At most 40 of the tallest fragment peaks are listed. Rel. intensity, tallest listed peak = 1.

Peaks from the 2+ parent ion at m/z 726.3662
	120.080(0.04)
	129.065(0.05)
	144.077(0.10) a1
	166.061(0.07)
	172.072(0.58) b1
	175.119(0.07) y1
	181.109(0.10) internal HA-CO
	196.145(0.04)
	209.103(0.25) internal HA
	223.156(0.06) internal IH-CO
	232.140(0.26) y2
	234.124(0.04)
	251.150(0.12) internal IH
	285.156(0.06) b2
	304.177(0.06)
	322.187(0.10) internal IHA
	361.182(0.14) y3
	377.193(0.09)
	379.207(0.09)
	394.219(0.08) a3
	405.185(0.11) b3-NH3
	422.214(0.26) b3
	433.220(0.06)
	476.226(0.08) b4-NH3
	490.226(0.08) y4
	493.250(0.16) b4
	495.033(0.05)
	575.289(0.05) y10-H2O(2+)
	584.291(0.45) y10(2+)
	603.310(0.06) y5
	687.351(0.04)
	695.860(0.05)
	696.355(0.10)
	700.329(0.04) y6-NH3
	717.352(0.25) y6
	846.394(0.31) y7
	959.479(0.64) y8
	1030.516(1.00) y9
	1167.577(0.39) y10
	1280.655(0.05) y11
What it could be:
1. (carb)-QIHALENIEEGR [good, 85%]
Elemental formula: C60H98N20O22
Monoisotopic mass: 1450.7165 Da
Error: +1.0 ppm
Share of listed intensity explained: 88%
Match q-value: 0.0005

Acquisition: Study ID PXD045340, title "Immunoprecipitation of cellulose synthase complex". The sample was prepared from Arabidopsis thaliana. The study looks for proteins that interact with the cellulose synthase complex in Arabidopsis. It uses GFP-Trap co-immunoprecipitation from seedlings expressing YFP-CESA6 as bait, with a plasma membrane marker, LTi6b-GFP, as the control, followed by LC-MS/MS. Proteins were digested with trypsin. How were the spectra acquired? On Q Exactive, using HCD.